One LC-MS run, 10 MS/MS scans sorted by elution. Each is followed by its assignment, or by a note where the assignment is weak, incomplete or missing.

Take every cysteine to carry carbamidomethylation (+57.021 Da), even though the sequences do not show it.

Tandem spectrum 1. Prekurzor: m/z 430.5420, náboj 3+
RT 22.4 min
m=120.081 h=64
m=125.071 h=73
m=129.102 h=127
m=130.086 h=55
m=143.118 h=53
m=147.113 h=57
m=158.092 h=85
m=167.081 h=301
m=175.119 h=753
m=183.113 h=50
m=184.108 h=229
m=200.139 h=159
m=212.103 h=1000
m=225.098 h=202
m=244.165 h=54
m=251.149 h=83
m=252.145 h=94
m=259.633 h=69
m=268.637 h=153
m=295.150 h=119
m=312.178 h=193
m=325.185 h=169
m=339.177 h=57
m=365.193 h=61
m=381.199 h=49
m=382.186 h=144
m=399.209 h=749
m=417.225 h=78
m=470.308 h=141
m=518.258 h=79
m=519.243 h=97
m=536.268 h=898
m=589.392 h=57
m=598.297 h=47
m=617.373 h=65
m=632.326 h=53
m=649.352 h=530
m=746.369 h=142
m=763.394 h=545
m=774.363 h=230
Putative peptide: GTEGLSFHNEAK - 60%
Peak annotations:
200.139 y2-H2O
129.102 y1-H2O
120.081 immonium F
147.113 y1
130.086 y1-NH3
598.297 y5

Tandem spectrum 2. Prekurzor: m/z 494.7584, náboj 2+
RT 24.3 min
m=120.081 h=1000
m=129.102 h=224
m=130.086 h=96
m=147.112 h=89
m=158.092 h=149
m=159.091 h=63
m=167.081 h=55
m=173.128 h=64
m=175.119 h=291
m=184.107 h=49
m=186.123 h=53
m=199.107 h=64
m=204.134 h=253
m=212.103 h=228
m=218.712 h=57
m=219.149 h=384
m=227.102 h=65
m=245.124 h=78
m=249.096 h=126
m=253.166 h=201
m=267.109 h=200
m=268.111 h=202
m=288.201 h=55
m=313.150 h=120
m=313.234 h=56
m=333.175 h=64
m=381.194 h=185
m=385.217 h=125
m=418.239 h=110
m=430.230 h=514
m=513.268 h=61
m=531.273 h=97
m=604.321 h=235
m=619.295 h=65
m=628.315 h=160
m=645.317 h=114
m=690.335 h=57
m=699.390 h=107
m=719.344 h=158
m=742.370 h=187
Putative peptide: VFPNTPEGK - 99%
Formula: C45H69N11O14
Calculated monoisotopic mass: 987.5025 Da
Precursor error: -0.3 ppm
Source protein: Type VI secretion system contractile sheath large subunit (PMI0748, B4ET60)
Order not shown by the fragments: V1-F2
Peak annotations:
120.081 immonium F
430.230 y4
219.149 a2
204.134 y2
212.103 int. PN
129.102 y1-H2O
742.370 y7
313.150 int. PNT
645.317 y6
531.273 y5
130.086 y1-NH3
147.112 y1
227.102 int. PE
333.175 y3
199.107 int. TP
513.268 y5-H2O
186.123 y2-H2O
184.107 int. PN-CO
Looks chimeric with: LRDWGVSR (2+, m/z 494.77): y1 175.119, b3 385.217, y4 418.239, y5 604.321, b5 628.315, y6 719.344

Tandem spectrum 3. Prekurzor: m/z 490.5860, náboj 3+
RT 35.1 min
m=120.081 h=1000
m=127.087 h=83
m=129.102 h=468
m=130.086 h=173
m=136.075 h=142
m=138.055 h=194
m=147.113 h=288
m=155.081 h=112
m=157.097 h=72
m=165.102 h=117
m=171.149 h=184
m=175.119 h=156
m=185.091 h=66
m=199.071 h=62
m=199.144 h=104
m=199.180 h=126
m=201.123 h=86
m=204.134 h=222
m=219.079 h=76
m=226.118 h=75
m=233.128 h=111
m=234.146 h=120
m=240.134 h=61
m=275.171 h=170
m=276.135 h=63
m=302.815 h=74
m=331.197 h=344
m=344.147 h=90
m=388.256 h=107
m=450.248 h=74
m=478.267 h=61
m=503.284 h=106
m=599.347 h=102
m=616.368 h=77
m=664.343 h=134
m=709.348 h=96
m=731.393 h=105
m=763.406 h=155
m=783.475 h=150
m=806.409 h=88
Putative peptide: FQKPYPGSSFPSK - 99%
Formula: C70H100N16O19
Calculated monoisotopic mass: 1468.7351 Da
Precursor error: +0.8 ppm
Source protein: Phage protein (PMI3474, B4F2P1)
Order not shown by the fragments: F1-Q2, K3-Y5, G7-S9
Peak annotations:
120.081 immonium F
129.102 y1-H2O
331.197 y3
147.113 y1
130.086 y1-NH3
136.075 immonium Y
664.343 b5
234.146 y2
155.081 int. PG
709.348 y7
806.409 y8
127.087 int. PG-CO
157.097 y3-H2O 2+
185.091 int. PS
276.135 b2
478.267 y4
Looks chimeric with: M[Oxidation]TDLDLAGK (2+, m/z 490.24): y2 204.134, y3 275.171, y4 388.256, y5 503.284, y6 616.368, y7 731.393

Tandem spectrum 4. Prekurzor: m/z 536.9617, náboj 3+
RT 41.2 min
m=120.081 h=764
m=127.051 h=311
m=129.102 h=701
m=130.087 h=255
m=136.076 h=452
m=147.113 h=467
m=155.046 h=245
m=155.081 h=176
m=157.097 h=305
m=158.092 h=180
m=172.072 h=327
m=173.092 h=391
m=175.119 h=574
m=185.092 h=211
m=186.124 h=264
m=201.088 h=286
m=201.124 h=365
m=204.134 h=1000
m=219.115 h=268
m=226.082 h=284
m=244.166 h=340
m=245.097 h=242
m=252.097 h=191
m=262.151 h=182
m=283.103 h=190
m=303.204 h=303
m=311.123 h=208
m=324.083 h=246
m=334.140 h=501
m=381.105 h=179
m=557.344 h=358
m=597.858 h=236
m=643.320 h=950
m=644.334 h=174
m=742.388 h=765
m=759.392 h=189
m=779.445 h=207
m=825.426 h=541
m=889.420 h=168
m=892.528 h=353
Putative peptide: GNQDPESRPIVLVGK - 90%
Formula: C69H117N21O23
Calculated monoisotopic mass: 1607.8631 Da
Precursor error: +0.1 ppm
Source protein: Probable cytosol aminopeptidase (pepA, B4F2N1)
Order not shown by the fragments: G1-N2, Q3-D4, P5-L12
Peak annotations:
204.134 y2
129.102 y1-H2O
147.113 y1
172.072 b2
303.204 y3
186.124 y2-H2O
130.087 y1-NH3
155.046 b2-NH3
597.858 y11 2+
283.103 b3-NH3

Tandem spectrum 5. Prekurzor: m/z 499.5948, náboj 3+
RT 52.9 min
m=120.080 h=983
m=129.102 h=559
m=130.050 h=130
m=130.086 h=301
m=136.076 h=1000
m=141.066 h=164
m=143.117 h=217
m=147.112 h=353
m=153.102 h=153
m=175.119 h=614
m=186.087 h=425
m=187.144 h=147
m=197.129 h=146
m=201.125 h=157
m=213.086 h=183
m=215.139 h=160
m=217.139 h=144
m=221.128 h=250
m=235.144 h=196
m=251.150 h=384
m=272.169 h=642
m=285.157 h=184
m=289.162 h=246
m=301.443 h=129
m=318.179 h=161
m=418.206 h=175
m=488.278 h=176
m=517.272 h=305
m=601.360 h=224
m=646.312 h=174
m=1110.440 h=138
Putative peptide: LHTAISDLEVENR - 99%
Formula: C63H105N19O23
Calculated monoisotopic mass: 1495.7631 Da
Precursor error: -0.3 ppm
Source protein: Valine--tRNA ligase (valS, B4F2M9)
Order not shown by the fragments: L1-H2, T3-L8
Peak annotations:
175.119 y1
251.150 b2
517.272 y4
289.162 y2
418.206 y3
646.312 y5

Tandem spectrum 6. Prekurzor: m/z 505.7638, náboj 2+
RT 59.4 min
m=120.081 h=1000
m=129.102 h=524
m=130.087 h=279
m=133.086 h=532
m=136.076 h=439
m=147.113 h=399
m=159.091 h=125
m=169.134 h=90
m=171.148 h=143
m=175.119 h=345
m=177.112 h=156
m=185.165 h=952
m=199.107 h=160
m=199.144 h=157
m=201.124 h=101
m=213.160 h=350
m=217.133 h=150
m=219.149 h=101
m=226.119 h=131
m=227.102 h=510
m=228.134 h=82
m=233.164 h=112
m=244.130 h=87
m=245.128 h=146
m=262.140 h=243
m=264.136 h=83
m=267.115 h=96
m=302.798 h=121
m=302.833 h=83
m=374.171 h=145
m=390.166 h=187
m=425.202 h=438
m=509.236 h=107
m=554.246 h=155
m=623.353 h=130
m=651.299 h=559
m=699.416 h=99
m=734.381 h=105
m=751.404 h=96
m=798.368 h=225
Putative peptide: IVFPEYDK - 99%
Formula: C49H71N9O14
Calculated monoisotopic mass: 1009.5120 Da
Precursor error: +1.0 ppm
Source protein: Membrane protein (PMIP21, B1VJ60)
Order not shown by the fragments: I1-V2
Peak annotations:
120.081 immonium F
185.165 a2
651.299 y5
129.102 y1-H2O
227.102 int. PE
136.076 immonium Y
425.202 y3
147.113 y1
213.160 b2
130.087 y1-NH3
262.140 y2
798.368 y6
390.166 int. PEY
199.107 int. PE-CO
554.246 y4
217.133 int. FP-CO
245.128 int. FP
374.171 int. FPE
244.130 y2-H2O

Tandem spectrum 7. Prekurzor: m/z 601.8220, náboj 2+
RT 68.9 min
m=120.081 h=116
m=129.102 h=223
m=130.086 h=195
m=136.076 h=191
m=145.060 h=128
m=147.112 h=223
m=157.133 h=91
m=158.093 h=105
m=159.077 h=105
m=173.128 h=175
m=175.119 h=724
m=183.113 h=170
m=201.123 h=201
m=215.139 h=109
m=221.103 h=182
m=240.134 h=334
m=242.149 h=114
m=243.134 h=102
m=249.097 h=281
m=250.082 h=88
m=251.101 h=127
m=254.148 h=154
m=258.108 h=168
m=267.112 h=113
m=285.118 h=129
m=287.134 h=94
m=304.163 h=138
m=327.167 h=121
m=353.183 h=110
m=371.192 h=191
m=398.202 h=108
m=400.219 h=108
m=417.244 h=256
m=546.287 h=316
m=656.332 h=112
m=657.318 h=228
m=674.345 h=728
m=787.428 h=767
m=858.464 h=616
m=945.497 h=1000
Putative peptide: GSLSAIQELER - 99%
Formula: C50H87N15O19
Calculated monoisotopic mass: 1201.6303 Da
Precursor error: -0.7 ppm
Source protein: Orotate phosphoribosyltransferase (pyrE, B4F0W4)
Order not shown by the fragments: G1-S2
Peak annotations:
945.497 y8
787.428 y6
674.345 y5
175.119 y1
858.464 y7
240.134 b3-H2O
546.287 y4
417.244 y3
657.318 y5-NH3
201.123 int. SL
371.192 int. IQE
173.128 int. SL-CO
183.113 int. SL-H2O
258.108 int. QE
304.163 y2
145.060 b2
327.167 b4-H2O
242.149 int. IQ
656.332 y5-H2O
353.183 int. IQE-H2O
215.139 int. EL-CO
398.202 b5-H2O
400.219 y3-NH3
159.077 int. SA
158.093 y1-NH3
243.134 int. EL
287.134 y2-NH3

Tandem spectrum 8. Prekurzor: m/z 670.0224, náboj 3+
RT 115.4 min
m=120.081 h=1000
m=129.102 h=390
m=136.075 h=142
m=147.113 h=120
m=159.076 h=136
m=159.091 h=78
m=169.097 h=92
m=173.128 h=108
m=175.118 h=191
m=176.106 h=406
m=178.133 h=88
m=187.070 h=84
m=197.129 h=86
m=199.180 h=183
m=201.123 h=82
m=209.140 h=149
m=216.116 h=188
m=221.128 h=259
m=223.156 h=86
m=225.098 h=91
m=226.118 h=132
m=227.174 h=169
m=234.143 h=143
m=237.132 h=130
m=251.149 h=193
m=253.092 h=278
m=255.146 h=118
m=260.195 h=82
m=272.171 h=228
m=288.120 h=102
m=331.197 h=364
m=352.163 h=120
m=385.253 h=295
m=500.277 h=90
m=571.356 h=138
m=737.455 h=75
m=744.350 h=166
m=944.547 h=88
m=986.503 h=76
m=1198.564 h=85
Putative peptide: LLLHVSDLMNKEDDIPR - 90%
Formula: C87H146N24O28S
Calculated monoisotopic mass: 2007.0459 Da
Precursor error: -0.3 ppm
Source protein: Arabinose 5-phosphate isomerase (kdsD, B4EXK3)
Order not shown by the fragments: L3-K11, E12-D13
Peak annotations:
385.253 y3
272.171 y2
175.118 y1
199.180 a2
227.174 b2
744.350 y6
255.146 y2-NH3
500.277 y4

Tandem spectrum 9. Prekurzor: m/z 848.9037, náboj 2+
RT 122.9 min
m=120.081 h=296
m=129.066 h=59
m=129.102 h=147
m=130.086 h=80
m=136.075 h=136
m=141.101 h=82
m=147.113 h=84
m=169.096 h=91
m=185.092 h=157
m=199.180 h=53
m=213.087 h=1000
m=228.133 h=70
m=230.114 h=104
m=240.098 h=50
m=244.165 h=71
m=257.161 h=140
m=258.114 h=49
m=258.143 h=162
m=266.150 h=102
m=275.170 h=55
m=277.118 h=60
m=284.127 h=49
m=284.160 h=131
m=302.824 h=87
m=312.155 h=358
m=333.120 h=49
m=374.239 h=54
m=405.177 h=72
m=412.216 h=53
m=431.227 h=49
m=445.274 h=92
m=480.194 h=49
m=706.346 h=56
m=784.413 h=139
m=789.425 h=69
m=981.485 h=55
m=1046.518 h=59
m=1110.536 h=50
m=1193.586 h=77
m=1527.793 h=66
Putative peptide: GAPDVFEQFNM[Oxidation]AVQK - 99%
Formula: C75H113N19O24S
Calculated monoisotopic mass: 1695.7927 Da
Precursor error: +0.1 ppm
Source protein: Leucine-responsive regulatory protein (lrp, B4EV89)
Order not shown by the fragments: G1-A2, P3-F6, Q8-F9, N10-M11
Peak annotations:
312.155 int. PDV
120.081 immonium F
258.143 y2-NH3
129.102 y1-H2O
257.161 y2-H2O
445.274 y4
147.113 y1
130.086 y1-NH3
1193.586 y10-CH4SO
405.177 int. FEQ
789.425 y7-CH4SO
1046.518 y9-CH4SO
129.066 b2
706.346 y6
275.170 y2
981.485 y8
374.239 y3
1110.536 y9
480.194 int. FNM[Oxidation]A
333.120 int. NM[Oxidation]A

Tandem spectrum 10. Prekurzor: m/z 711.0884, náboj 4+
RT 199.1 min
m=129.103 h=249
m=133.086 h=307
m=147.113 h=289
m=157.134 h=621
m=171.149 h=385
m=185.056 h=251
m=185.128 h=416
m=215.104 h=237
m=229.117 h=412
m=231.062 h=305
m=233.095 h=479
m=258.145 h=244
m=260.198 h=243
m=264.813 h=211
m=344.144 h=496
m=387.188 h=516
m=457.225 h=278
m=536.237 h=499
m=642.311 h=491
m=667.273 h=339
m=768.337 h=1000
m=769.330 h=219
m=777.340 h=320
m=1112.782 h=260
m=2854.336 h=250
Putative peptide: DDILNAVAEM[Oxidation]SVMDVVELITMMEEK - 45%; DDILNAVAEMSVM[Oxidation]DVVELITMMEEK - 40%
Source protein: Large ribosomal subunit protein bL12 (rplL, B4EYV0)
Peak annotations (best match):
768.337 y6
387.188 y3-H2O
536.237 y4
344.144 b3
642.311 b6
233.095 int. TM
229.117 int. DI
667.273 y5
231.062 b2
147.113 y1
457.225 b4
129.103 y1-H2O
258.145 y2-H2O
215.104 int. DV

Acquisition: The study covers Candida albicans and Proteus mirabilis HI4320. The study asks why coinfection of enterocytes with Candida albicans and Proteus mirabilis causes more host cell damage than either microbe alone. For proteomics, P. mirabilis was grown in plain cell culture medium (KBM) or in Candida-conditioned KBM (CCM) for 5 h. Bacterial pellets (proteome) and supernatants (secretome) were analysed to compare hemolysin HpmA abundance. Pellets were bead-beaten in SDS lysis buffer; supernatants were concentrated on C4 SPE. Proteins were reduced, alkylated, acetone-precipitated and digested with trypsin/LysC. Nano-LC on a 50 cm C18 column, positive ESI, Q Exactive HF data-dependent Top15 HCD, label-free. Conditions of this sample: strain: HI4320; medium: KBM cell culture medium; treatment: none (unconditioned medium); time: 5 h. Protein digestion was performed with trypsin. Instrument for these spectra: Q Exactive HF.